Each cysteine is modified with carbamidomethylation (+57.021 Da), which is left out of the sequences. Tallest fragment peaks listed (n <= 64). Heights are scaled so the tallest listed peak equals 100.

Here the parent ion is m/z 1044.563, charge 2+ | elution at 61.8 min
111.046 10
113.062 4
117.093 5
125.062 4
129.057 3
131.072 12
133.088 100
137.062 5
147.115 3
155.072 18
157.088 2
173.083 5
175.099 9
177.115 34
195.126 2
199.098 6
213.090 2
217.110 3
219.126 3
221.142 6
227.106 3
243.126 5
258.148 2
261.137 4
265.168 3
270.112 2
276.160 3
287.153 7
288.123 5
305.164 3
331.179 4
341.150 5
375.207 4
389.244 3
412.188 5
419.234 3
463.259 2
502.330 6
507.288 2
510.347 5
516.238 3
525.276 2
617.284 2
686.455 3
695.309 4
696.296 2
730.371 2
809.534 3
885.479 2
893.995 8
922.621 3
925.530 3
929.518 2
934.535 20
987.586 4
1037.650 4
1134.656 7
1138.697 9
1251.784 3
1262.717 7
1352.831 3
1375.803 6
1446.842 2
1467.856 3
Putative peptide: ETAPENALQFDSVAILIEK
Match probability: 99%
Runners-up: none found
Elemental formula: C93H150N22O32; Theoretical neutral mass: 2087.0787 Da; Protein match: Isoleucine--tRNA ligase (ileS, A0A7Z8CYC5); Position in protein: 863-881; Stretches of unproven order: E1-T2, P4-N6, D11-V13, A14-I15
Interpreted peaks: 147.115 = y1; 276.160 = y2; 389.244 = y3; 502.330 = y4; 686.455 = y6; 987.586 = y9; 1134.656 = y10; 1262.717 = y11; 1375.803 = y12; 1446.842 = y13; 893.995 = y16^2; 929.518 = y17^2; 258.148 = y2-H2O; 885.479 = y16-NH3^2; 213.090 = b2-H2O; 695.309 = b7-H2O; 696.296 = b7-NH3

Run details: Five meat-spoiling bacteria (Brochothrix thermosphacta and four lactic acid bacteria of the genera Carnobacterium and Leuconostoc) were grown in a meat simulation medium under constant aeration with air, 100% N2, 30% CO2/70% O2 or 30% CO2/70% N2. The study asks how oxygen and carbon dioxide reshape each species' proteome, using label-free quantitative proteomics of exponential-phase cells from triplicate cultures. Sample details: material: bacterial cells; medium: meat simulation medium; time: exponential growth phase. Cleaved with trypsin. Acquisition: HCD on Q Exactive HF-X.